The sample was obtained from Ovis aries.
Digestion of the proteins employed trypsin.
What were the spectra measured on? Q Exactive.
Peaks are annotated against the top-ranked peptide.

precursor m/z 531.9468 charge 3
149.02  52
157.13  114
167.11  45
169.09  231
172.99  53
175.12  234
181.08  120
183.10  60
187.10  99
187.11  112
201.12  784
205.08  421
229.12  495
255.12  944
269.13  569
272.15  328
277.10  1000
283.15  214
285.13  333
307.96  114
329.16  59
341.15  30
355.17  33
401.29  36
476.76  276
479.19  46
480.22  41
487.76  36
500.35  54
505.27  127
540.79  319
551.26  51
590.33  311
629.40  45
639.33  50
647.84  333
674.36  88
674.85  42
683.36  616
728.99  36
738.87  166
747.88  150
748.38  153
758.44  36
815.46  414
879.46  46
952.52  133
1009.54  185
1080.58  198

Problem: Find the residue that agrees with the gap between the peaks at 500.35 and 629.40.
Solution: Here the gap is 129.05, a match for glutamate (E) with its residue mass of 129.04.

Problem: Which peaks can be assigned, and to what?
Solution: 175.12 [y1 +R]; 401.29 [y3 +LI]; 500.35 [y4 +V]; 629.40 [y5 +E]; 758.44 [y6 +Q(+0.98)]; 815.46 [y7 +G]; 952.52 [y8 +H]; 476.76 [y8(2+)]; 1009.54 [y9 +G]; 505.27 [y9(2+)]; 1080.58 [y10 +A]; 540.79 [y10(2+)]; 590.33 [y11(2+) +V]; 647.84 [y12(2+) +D]; 683.36 [y13(2+) +A]; 747.88 [y14(2+) +E]; 229.12 [b2 +VE]; 639.33 [y12-17(2+)]; 674.36 [y13-18(2+)]; 674.85 [y13-17(2+)]; 738.87 [y14-18(2+)]; 201.12 [a2]; 748.38 [y14(2+) M+1]

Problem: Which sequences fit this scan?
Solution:
#1 VEADVAGHGQ(+0.98)EVLIR (prob. 0.99)

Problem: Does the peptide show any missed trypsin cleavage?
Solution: No.